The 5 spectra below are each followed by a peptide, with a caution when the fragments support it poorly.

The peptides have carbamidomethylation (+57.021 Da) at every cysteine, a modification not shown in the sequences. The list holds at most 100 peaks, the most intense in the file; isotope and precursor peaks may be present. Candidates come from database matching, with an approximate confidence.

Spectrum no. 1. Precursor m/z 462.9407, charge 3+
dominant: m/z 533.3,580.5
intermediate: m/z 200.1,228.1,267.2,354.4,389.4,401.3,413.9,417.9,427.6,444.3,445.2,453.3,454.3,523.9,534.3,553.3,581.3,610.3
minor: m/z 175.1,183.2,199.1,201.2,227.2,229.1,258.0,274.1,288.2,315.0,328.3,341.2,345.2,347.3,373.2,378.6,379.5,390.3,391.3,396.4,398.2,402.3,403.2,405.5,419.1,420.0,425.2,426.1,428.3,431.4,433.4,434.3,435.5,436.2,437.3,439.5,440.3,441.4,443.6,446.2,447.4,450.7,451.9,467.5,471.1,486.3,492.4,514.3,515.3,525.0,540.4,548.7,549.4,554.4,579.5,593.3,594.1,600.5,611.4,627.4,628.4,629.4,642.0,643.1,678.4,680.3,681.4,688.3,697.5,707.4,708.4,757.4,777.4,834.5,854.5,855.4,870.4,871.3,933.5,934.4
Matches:
* NIIIVGPFPVW(kyn)K - fair
Peak identities: [(200.1, "a2"), (228.1, "b2"), (267.2, "y4²⁺"), (341.2, "b3"), (354.4, "b7²⁺"), (389.4, "y6²⁺"), (417.9, "y7²⁺"), (427.6, "b8²⁺"), (523.9, "y9²⁺"), (533.3, "y4"), (534.3, "y4 M+1"), (553.3, "b5"), (554.4, "b5 M+1"), (580.5, "y10²⁺"), (610.3, "b6"), (611.4, "b6 M+1"), (680.3, "y5"), (681.4, "y5 M+1"), (707.4, "b7"), (708.4, "b7 M+1"), (777.4, "y6"), (834.5, "y7"), (854.5, "b8"), (855.4, "b8 M+1")]

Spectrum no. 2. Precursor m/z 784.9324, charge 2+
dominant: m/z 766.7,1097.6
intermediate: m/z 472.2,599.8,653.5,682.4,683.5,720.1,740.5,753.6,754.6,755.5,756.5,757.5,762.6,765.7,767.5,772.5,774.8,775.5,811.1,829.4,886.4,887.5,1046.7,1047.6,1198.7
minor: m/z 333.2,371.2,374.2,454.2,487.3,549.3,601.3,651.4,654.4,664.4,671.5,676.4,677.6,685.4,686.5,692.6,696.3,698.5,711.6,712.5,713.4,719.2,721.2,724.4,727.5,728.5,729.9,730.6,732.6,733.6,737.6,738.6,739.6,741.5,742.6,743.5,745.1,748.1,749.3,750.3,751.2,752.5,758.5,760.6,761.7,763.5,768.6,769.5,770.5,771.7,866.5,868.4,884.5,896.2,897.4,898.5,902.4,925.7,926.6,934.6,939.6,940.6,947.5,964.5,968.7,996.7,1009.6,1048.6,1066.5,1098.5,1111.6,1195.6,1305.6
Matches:
* (ac)-AAGETPLFGPVLNIK - fair
Peak identities: [(371.2, "b4"), (374.2, "y3"), (454.2, "b5-H2O"), (472.2, "b5"), (487.3, "y4"), (599.8, "y11²⁺"), (682.4, "b7"), (683.5, "y6"), (740.5, "y7"), (741.5, "y7 M+1"), (829.4, "b8"), (868.4, "b9-H2O"), (886.4, "b9"), (887.5, "y8"), (1097.6, "y10"), (1098.5, "y10 M+1"), (1195.6, "b12"), (1198.7, "y11")]

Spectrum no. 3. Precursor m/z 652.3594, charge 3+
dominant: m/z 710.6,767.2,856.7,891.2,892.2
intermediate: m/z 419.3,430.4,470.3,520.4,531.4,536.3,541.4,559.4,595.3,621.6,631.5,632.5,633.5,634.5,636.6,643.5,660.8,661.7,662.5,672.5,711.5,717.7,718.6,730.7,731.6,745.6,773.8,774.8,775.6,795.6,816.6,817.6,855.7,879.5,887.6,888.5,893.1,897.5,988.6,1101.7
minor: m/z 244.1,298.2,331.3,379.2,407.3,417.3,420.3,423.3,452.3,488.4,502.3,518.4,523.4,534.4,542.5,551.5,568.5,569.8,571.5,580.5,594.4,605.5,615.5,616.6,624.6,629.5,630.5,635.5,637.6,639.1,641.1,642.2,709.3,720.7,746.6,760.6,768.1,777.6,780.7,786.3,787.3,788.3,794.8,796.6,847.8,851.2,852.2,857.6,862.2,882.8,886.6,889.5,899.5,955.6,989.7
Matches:
* TAAYLLP(ox)ALQHLLDFPR - fair
Peak identities: [(244.1, "b3"), (407.3, "b4"), (419.3, "y3"), (420.3, "y3 M+1"), (502.3, "b5-H2O"), (520.4, "b5"), (534.4, "y4"), (569.8, "y9²⁺"), (571.5, "y14³⁺"), (595.3, "y15³⁺"), (661.7, "y11²⁺"), (718.6, "y12²⁺"), (760.6, "y6"), (774.8, "y13²⁺"), (856.7, "y14²⁺"), (879.5, "y7-H2O"), (891.2, "b16²⁺"), (892.2, "y15²⁺"), (897.5, "y7")]

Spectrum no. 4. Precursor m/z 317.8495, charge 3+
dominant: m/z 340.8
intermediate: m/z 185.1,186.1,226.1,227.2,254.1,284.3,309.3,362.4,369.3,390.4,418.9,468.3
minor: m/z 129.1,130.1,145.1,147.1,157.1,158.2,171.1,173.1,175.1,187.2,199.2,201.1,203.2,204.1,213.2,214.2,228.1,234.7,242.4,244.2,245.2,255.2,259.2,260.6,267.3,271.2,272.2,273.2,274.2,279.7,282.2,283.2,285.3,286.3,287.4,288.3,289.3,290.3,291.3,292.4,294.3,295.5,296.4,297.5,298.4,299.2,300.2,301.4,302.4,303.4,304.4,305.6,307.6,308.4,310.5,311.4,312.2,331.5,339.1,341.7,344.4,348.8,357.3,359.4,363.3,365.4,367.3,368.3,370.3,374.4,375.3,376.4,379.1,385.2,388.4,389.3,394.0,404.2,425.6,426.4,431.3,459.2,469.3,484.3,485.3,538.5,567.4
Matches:
* N(deam)GVIVVGHR - firm
Peak identities: [(145.1, "a2"), (173.1, "b2"), (175.1, "y1"), (185.1, "y3²⁺"), (234.7, "y4²⁺"), (244.2, "a3"), (254.1, "b3-H2O"), (272.2, "b3"), (284.3, "y5²⁺"), (340.8, "y6²⁺"), (369.3, "y3"), (370.3, "y3 M+1"), (385.2, "b4"), (390.4, "y7²⁺"), (418.9, "y8²⁺"), (468.3, "y4"), (469.3, "y4 M+1"), (484.3, "b5"), (485.3, "b5 M+1"), (567.4, "y5")]

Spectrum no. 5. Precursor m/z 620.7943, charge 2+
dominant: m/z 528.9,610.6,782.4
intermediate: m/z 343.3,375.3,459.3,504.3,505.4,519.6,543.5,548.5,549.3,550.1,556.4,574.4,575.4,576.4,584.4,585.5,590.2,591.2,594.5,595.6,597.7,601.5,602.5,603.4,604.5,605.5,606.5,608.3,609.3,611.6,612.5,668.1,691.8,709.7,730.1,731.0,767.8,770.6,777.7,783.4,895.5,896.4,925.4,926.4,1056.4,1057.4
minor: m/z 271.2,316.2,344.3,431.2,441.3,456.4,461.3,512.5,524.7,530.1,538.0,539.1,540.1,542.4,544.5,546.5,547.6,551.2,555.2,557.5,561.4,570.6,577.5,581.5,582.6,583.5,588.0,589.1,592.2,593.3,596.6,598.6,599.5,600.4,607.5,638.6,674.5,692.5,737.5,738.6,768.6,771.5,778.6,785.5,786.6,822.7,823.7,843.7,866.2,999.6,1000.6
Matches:
* ALME(me)YDESLR - good
Peak identities: [(271.2, "y2-NH3"), (316.2, "b3"), (375.3, "y3"), (431.2, "a4"), (441.3, "b4-H2O"), (459.3, "b4"), (504.3, "y4"), (505.4, "y4 M+1"), (528.9, "y8²⁺"), (585.5, "y9²⁺"), (737.5, "b6"), (782.4, "y6"), (783.4, "y6 M+1"), (925.4, "y7"), (926.4, "y7 M+1"), (1056.4, "y8"), (1057.4, "y8 M+1")]

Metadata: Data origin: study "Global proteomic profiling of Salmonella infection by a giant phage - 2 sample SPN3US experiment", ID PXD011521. Digestion protease: trypsin. Mass spectrometer used: LTQ Orbitrap Velos. Expect fragment mass errors of up to 0.5 m/z.